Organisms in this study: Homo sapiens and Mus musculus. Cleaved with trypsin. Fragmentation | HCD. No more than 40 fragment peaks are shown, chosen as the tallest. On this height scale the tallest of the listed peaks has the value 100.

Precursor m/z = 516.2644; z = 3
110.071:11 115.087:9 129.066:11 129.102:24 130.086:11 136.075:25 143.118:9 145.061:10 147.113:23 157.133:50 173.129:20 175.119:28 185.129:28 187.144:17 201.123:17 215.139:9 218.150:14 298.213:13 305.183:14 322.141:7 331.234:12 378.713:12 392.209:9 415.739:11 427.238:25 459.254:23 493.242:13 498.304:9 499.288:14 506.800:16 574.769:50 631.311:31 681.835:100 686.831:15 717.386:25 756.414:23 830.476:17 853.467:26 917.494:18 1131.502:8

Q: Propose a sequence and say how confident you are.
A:
1. ALTLYSDRYTTSR	99%

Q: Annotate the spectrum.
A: 175.119 -> y1 +R, 392.209 -> y6++, 493.242 -> y8++ +SD, 574.769 -> y9++ +Y, 631.311 -> y10++ +L, 681.835 -> y11++ +T, 185.129 -> b2 +AL, 1131.502 -> y9-NH3, 157.133 -> a2, 187.144 -> internal LT-CO, 215.139 -> internal LT, 136.075 -> immonium Y

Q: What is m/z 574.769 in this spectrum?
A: At m/z 574.769: y9++, corresponding to the last 9 residues (YSDRYTTSR), charge 2+.